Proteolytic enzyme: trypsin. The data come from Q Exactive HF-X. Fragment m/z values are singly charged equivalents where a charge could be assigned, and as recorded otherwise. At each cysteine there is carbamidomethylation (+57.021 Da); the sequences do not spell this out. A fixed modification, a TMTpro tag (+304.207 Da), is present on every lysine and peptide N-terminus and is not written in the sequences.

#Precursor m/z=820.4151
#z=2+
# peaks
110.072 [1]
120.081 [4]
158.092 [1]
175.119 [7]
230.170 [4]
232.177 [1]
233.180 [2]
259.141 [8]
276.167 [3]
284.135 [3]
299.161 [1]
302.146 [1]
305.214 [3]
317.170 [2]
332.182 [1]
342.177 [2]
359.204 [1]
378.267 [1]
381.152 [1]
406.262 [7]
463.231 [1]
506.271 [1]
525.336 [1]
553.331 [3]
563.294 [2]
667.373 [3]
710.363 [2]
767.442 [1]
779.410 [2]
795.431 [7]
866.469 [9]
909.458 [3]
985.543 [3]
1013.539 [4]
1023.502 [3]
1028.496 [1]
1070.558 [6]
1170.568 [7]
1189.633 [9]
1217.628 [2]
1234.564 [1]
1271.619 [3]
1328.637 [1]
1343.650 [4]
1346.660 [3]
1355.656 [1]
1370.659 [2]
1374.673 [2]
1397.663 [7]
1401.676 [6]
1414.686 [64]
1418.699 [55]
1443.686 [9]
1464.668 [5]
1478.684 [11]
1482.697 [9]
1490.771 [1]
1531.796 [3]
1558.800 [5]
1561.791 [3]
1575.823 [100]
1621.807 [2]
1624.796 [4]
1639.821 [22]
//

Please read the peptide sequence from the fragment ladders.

The 2+ precursor ion, m/z 820.4151, has neutral mass 1638.816 Da.

y ladder from the C-terminus, baseline water + proton = 19.018:
y1 175.119: +156.101 = R
y2 276.167: +101.048 = T
y 1234.564: +958.397 = residues not identified by this step
The whole peptide (MH+) lies 405.26 above the last y ion, matching T with the terminal +304.21

From a start of one proton (1.007), the b ions read from the N-terminal end:
b1 406.262: +405.255 = T with the terminal +304.21
b2 553.331: +147.069 = F
b3 667.373: +114.042 = N
b4 795.431: +128.058 = Q
b5 866.469: +71.038 = A
b6 1013.539: +147.070 = F
b7 1070.558: +57.019 = G
b8 1217.628: +147.070 = F
What is left from the last b ion to MH+ less water: 404.18 = residues not identified by this step

Between the cleavages of b 1217.628 and y 276.167, by the precursor mass: 147.04 = M(+15.99)

The peptide matched here is TFNQAFGFM(ox)TR; its mass is calculated as 1638.815 Da.

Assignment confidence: 99%
Annotated peaks: 175.119: y1 | 276.167: y2 | 1234.564: y10 | 406.262: b1 | 553.331: b2 | 667.373: b3 | 795.431: b4 | 866.469: b5 | 1013.539: b6 | 1070.558: b7 | 1217.628: b8 | 158.092: y1-NH3 | 259.141: y2-NH3 | 359.204: y3-CH4SO | 506.271: y4-CH4SO | 563.294: y5-CH4SO | 710.363: y6-CH4SO | 909.458: y8-CH4SO | 1023.502: y9-CH4SO | 1170.568: y10-CH4SO | 1346.660: b9-H2O | 378.267: a1 | 525.336: a2 | 767.442: a4 | 985.543: a6 | 1189.633: a8 | 1639.821: precursor | 120.081: imm(F) | 305.214: tag ion